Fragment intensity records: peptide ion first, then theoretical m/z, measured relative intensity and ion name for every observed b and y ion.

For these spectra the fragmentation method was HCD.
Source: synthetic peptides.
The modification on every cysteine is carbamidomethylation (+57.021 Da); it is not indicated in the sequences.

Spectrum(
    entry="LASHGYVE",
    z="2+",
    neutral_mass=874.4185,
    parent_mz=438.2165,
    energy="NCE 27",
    peaks={148.060: (999, "y1"), 185.128: (77, "b2"), 247.129: (187, "y2"), 315.156: (38, "b6(2+)"), 409.219: (47, "b4"), 466.241: (106, "b5"), 604.273: (25, "y5"), 629.304: (764, "b6"), 691.305: (149, "y6"), 728.373: (489, "b7"), 762.342: (172, "y7")}
)

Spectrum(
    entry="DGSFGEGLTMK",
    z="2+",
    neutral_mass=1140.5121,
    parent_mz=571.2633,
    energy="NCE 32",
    peaks={147.113: (122, "y1"), 173.056: (237, "b2"), 260.088: (297, "b3"), 278.153: (129, "y2"), 379.201: (223, "y3"), 407.156: (8, "b4"), 441.723: (67, "y8(2+)"), 464.178: (10, "b5"), 485.239: (7, "y9(2+)"), 492.285: (34, "y4"), 549.307: (272, "y5"), 650.242: (4, "b7"), 678.349: (160, "y6"), 735.371: (999, "y7"), 882.439: (356, "y8"), 969.471: (72, "y9"), 1026.492: (7, "y10")}
)

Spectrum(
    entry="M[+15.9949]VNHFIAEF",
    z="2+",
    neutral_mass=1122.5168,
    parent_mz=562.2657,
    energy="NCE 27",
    peaks={166.086: (999, "y1"), 247.111: (22, "b2"), 295.129: (84, "y2"), 323.144: (45, "b5(2+)"), 379.686: (70, "b6(2+)"), 415.205: (98, "b7(2+)"), 479.726: (52, "b8(2+)"), 498.213: (91, "b4"), 645.281: (354, "b5"), 758.365: (658, "b6"), 829.403: (838, "b7"), 877.420: (35, "y7"), 958.445: (735, "b8")}
)

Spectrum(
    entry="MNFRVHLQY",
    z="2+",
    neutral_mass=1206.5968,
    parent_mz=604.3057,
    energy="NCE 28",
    peaks={182.081: (999, "y1"), 310.140: (159, "y2"), 393.197: (188, "b6(2+)"), 449.739: (345, "b7(2+)"), 513.769: (627, "b8(2+)"), 560.283: (100, "y4"), 648.329: (124, "b5"), 785.388: (294, "b6"), 898.472: (426, "b7")}
)

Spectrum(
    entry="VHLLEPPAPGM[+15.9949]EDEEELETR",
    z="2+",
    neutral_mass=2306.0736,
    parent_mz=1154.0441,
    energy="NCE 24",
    peaks={175.119: (18, "y1"), 237.135: (107, "b2"), 276.167: (26, "y2"), 350.219: (191, "b3"), 405.209: (15, "y3"), 463.303: (149, "b4"), 518.293: (18, "y4"), 592.345: (999, "b5"), 647.336: (16, "y5"), 689.398: (48, "b6"), 809.849: (10, "y14(2+)"), 857.488: (99, "b8"), 858.375: (669, "y15(2+)"), 905.421: (19, "y7"), 922.896: (17, "y16(2+)"), 1020.448: (17, "y8"), 1035.980: (55, "y18(2+)"), 1104.510: (29, "y19(2+)"), 1450.600: (136, "y12"), 1521.637: (29, "y13"), 1618.690: (67, "y14"), 1715.743: (801, "y15"), 1844.786: (71, "y16"), 1957.870: (32, "y17")}
)

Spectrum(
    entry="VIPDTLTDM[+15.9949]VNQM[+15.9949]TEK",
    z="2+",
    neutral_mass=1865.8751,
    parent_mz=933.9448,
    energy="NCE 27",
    peaks={147.113: (21, "y1"), 213.160: (42, "b2"), 276.155: (13, "y2"), 377.203: (30, "y3"), 524.238: (25, "y4"), 526.287: (22, "b5"), 614.763: (11, "y10(2+)"), 639.371: (13, "b6"), 652.297: (23, "y5"), 671.305: (9, "y11(2+)"), 721.829: (28, "y12(2+)"), 740.419: (4, "b7"), 766.340: (79, "y6"), 779.342: (5, "y13(2+)"), 827.869: (999, "y14(2+)"), 855.446: (3, "b8"), 865.408: (34, "y7"), 884.411: (30, "y15(2+)"), 1002.481: (4, "b9"), 1012.444: (47, "y8"), 1101.550: (8, "b10"), 1127.471: (75, "y9"), 1228.518: (123, "y10"), 1341.603: (28, "y11"), 1343.651: (2, "b12"), 1442.650: (20, "y12"), 1557.677: (12, "y13"), 1591.734: (13, "b14"), 1654.730: (61, "y14")}
)

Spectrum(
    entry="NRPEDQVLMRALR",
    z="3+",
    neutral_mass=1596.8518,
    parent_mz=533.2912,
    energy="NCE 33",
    peaks={175.119: (268, "y1"), 249.127: (19, "b4(2+)"), 271.151: (180, "b2"), 288.203: (16, "y2"), 306.640: (21, "b5(2+)"), 323.694: (14, "y5(2+)"), 359.240: (48, "y3"), 370.670: (64, "b6(2+)"), 380.237: (23, "y6(2+)"), 420.204: (36, "b7(2+)"), 429.771: (26, "y7(2+)"), 493.800: (818, "y8(2+)"), 497.247: (66, "b4"), 551.313: (144, "y9(2+)"), 612.274: (472, "b5"), 615.835: (57, "y10(2+)"), 620.317: (50, "b10(2+)"), 655.835: (102, "b11(2+)"), 664.361: (999, "y11(2+)"), 712.377: (160, "b12(2+)"), 740.332: (229, "b6"), 759.466: (15, "y6"), 839.401: (139, "b7"), 952.485: (35, "b8")}
)

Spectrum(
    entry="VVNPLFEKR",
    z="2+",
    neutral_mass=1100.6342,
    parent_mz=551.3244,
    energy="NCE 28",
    peaks={175.119: (66, "y1"), 199.144: (429, "b2"), 303.214: (120, "y2"), 313.187: (270, "b3"), 346.708: (31, "y5(2+)"), 395.235: (374, "y6(2+)"), 410.240: (17, "b4"), 432.257: (49, "y3"), 452.256: (904, "y7(2+)"), 501.790: (192, "y8(2+)"), 523.324: (10, "b5"), 579.325: (169, "y4"), 670.392: (8, "b6"), 692.409: (82, "y5"), 789.462: (999, "y6"), 799.435: (12, "b7"), 903.505: (629, "y7"), 1002.573: (35, "y8")}
)

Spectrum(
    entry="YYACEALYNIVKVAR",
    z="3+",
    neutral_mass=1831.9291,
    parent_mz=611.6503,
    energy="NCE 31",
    peaks={175.119: (74, "y1"), 246.156: (138, "y2"), 286.698: (13, "y5(2+)"), 327.134: (462, "b2"), 343.240: (9, "y6(2+)"), 345.224: (154, "y3"), 398.171: (92, "b3"), 400.261: (66, "y7(2+)"), 473.319: (270, "y4"), 481.793: (141, "y8(2+)"), 538.335: (150, "y9(2+)"), 558.202: (8, "b4"), 572.388: (376, "y5"), 573.853: (357, "y10(2+)"), 638.375: (309, "y11(2+)"), 685.472: (165, "y6"), 718.390: (543, "y12(2+)"), 753.909: (999, "y13(2+)"), 758.281: (15, "b6"), 799.515: (460, "y7"), 835.440: (199, "y14(2+)"), 871.365: (25, "b7"), 962.578: (700, "y8"), 1075.662: (312, "y9"), 1146.699: (239, "y10"), 1275.742: (139, "y11")}
)

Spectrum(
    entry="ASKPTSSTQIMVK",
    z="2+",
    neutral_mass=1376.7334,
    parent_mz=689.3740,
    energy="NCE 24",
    peaks={147.113: (35, "y1"), 159.076: (9, "b2"), 246.181: (34, "y2"), 287.171: (107, "b3"), 377.222: (35, "y3"), 384.224: (20, "b4"), 444.725: (10, "b9(2+)"), 485.272: (17, "b5"), 490.306: (11, "y4"), 501.267: (20, "b10(2+)"), 546.292: (110, "y10(2+)"), 566.787: (15, "b11(2+)"), 572.304: (16, "b6"), 610.339: (281, "y11(2+)"), 616.321: (14, "b12(2+)"), 653.855: (38, "y12(2+)"), 719.412: (12, "y6"), 760.384: (10, "b8"), 806.444: (30, "y7"), 888.442: (17, "b9"), 893.476: (52, "y8"), 994.524: (51, "y9"), 1001.526: (46, "b10"), 1091.577: (999, "y10"), 1132.567: (28, "b11"), 1231.635: (44, "b12")}
)

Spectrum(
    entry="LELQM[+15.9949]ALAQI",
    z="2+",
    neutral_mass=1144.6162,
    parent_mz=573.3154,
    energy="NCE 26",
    peaks={132.102: (439, "y1"), 243.134: (620, "b2"), 260.160: (458, "y2"), 331.198: (283, "y3"), 702.349: (999, "b6"), 815.433: (848, "b7"), 886.470: (603, "b8"), 1014.529: (377, "b9")}
)

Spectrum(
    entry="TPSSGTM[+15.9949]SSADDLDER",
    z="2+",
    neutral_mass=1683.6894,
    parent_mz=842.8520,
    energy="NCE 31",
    peaks={175.119: (188, "y1"), 199.108: (450, "b2"), 286.140: (189, "b3"), 304.162: (977, "y2"), 373.172: (138, "b4"), 419.188: (152, "y3"), 430.193: (131, "b5"), 531.241: (95, "b6"), 532.273: (290, "y4"), 577.735: (55, "y10(2+)"), 628.259: (48, "y11(2+)"), 647.299: (315, "y5"), 656.770: (21, "y12(2+)"), 678.276: (57, "b7"), 700.286: (89, "y13(2+)"), 743.802: (218, "y14(2+)"), 762.326: (229, "y6"), 765.308: (55, "b8"), 792.328: (999, "y15(2+)"), 833.364: (332, "y7"), 852.340: (36, "b9"), 920.396: (410, "y8"), 923.378: (17, "b10"), 1007.428: (709, "y9"), 1038.404: (86, "b11"), 1153.431: (76, "b12"), 1154.463: (281, "y10"), 1255.511: (151, "y11"), 1266.515: (16, "b13"), 1312.532: (294, "y12"), 1381.542: (148, "b14"), 1399.564: (258, "y13"), 1486.596: (254, "y14")}
)

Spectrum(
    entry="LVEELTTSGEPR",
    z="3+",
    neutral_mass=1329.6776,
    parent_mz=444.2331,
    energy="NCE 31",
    peaks={136.589: (16, "y2(2+)"), 175.119: (186, "y1"), 213.160: (322, "b2"), 272.172: (999, "y2"), 273.138: (18, "y5(2+)"), 342.202: (70, "b3"), 401.214: (34, "y3"), 458.236: (87, "y4"), 471.245: (114, "b4"), 545.268: (264, "y5"), 646.315: (358, "y6"), 747.363: (235, "y7"), 860.447: (78, "y8")}
)